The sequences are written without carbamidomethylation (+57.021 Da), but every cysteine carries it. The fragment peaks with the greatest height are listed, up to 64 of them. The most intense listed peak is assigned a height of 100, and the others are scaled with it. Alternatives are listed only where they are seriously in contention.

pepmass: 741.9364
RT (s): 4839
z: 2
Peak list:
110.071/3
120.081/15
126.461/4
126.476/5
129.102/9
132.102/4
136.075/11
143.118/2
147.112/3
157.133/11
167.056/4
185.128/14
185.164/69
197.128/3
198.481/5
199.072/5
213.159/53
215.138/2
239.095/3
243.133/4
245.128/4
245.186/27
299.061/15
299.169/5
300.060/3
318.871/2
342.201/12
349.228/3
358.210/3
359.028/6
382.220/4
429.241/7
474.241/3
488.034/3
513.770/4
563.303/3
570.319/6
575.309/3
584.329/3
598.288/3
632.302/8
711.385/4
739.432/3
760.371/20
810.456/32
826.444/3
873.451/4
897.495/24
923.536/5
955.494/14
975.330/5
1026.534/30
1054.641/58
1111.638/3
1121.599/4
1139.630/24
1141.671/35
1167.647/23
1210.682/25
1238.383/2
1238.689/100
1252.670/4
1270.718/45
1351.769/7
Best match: VLESPQRPFLAIL
Match confidence: 99%
Error: -1.6 ppm
Matched intensity: 60%
Bond coverage: 6 of 12
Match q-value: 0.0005
Neutral mass: 1481.858 Da
Specificity: one end was not made by the enzyme
Interpreted peaks: 1238.689 b11; 185.164 a2; 1054.641 y9; 213.159 b2; 1270.718 y11; 1141.671 y10; 245.186 y2; 1167.647 b10; 120.081 F immonium; 185.128 int LA; 342.201 b3; 157.133 int LA-CO; 1351.769 b12; 132.102 y1; 243.133 int LE; 245.128 int PF; 382.220 int PQR; 358.210 int PFL; 584.329 b10(2+); 215.138 int LE-CO

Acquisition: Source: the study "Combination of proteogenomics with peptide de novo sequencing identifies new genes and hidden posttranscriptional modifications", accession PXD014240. Origin (species): Sordaria macrospora. Sample details: strain: R19027 (wild type); genotype: wild type; genome: PRJNA391581; material: mycelium; time: 7 days; medium: BMM liquid medium; method: trypsin digestion, pH 8. Protease for the digest: trypsin.